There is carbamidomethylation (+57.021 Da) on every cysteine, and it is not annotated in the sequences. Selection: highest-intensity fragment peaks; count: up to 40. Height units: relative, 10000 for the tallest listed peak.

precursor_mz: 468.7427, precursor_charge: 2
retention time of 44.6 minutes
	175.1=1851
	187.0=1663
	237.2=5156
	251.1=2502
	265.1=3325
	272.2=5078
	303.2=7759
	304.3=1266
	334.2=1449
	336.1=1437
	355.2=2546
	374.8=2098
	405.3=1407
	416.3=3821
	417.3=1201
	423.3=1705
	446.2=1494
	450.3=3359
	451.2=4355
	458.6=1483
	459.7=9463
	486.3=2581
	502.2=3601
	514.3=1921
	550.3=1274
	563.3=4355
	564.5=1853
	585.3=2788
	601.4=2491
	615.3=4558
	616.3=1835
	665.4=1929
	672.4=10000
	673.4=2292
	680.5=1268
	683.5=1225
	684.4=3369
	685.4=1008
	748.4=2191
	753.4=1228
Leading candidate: STYVVDPR
Confidence: probable, 95%
PTMs: none | Calculated mass: 935.4712 Da | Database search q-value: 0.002 | Species: Myxococcus xanthus
Ion assignments: {"y1": 175.1, "y2": 272.2, "y4": 486.3, "y5": 585.3, "y6": 748.4, "y6^2+": 374.8, "b4": 451.2, "b5": 550.3, "b6": 665.4, "b3-18": 334.2, "a4": 423.3, "precursor-18^2+": 459.7}

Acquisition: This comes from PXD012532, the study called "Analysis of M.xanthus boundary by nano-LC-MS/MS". The sample material stems from Myxococcus xanthus DK 1622. The sample: strain: DK1622; material: colony cells from interaction zone; medium: CTT agar (1.5%); pairing: wild type with wild type (non-boundary); genotype: wild type. For digestion, trypsin was used. Setup: LTQ Orbitrap Velos, CID. Fragment tolerance: 0.5 m/z.